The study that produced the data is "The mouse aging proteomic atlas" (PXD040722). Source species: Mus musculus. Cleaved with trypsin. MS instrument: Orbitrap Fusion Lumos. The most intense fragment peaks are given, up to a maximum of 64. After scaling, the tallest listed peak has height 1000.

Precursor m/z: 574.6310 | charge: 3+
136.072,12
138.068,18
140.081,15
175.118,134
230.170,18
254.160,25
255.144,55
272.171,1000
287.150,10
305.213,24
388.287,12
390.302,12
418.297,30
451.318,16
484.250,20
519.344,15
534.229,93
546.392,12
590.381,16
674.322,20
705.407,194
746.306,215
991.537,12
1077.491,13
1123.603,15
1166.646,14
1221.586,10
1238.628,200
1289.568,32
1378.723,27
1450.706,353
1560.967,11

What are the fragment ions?
y(1): 175.12
y(2): 272.17
y(4): 484.25
b(1): 418.30
b(2): 519.34
b(3): 590.38
b(4): 705.41
b(7): 1123.60
b(8): 1238.63
b(10): 1450.71
y(2)-H2O: 254.16
y(2)-NH3: 255.14
a(1): 390.30
internal DFRD: 534.23
tag ion: 305.21

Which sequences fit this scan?
(tmtpro)-LTADFRDDPDPR - almost certain

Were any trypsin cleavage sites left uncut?
Missed cleavage count: 1; located after R6.